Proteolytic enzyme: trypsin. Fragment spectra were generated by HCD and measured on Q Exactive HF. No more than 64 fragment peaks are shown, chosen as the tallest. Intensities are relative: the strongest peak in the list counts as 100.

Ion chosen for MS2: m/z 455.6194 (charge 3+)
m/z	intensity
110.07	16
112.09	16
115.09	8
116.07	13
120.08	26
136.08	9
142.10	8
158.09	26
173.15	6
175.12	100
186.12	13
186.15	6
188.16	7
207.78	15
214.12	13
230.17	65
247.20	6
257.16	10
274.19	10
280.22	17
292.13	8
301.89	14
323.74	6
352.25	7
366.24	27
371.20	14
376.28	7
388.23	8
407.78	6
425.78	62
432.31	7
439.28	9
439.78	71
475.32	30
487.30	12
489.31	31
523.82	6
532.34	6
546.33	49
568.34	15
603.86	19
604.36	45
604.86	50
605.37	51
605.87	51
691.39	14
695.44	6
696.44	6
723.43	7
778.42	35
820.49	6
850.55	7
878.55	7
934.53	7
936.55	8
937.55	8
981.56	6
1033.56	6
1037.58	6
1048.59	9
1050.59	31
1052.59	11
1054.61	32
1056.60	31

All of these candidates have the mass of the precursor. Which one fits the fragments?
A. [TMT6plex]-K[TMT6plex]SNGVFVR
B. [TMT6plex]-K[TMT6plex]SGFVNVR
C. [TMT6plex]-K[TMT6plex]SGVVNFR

B fits best. b and y ions matched: 5 for A, 11 for B and 4 for C.

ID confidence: 0.99
Fragment ions: 112.09 [imm. R-NH3], 120.08 [imm. F], 158.09 [y(1)-NH3], 175.12 [y(1)], 230.17 [cleaved tag], 257.16 [y(2)-NH3], 274.19 [y(2)], 292.13 [internal SGF], 366.24 [b(3) 2+], 371.20 [y(3)-NH3], 388.23 [y(3)], 439.78 [b(4) 2+], 487.30 [y(4)], 489.31 [b(5) 2+], 546.33 [b(6) 2+], 691.39 [y(6)], 778.42 [y(7)], 850.55 [a(4)], 878.55 [b(4)]